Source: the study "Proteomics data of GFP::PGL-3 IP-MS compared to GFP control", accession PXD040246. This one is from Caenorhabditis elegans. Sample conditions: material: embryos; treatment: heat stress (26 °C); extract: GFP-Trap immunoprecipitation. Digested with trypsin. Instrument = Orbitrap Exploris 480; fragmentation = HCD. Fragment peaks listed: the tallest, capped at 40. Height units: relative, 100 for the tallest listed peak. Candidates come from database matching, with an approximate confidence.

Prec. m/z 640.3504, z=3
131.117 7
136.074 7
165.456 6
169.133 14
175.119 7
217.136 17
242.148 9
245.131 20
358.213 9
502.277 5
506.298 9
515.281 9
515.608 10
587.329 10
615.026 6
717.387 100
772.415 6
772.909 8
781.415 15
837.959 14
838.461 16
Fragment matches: 136.074 = imm. Y, 175.119 = y1, 217.136 = a2, 242.148 = LQ internal, 245.131 = b2, 358.213 = b3, 587.329 = y10²⁺, 717.387 = y12²⁺, 772.909 = y13-NH3²⁺, 781.415 = y13²⁺, 837.959 = y14²⁺, 838.461 = y14²⁺ 13C
Proposed peptides:
1) LMLQPYYPGMIRPIAR (very likely, 90%)
Calculated monoisotopic mass: 1918.0321 Da | Precursor error: -1.4 ppm | Intensity explained: 76% | Bonds covered: 5 of 15 | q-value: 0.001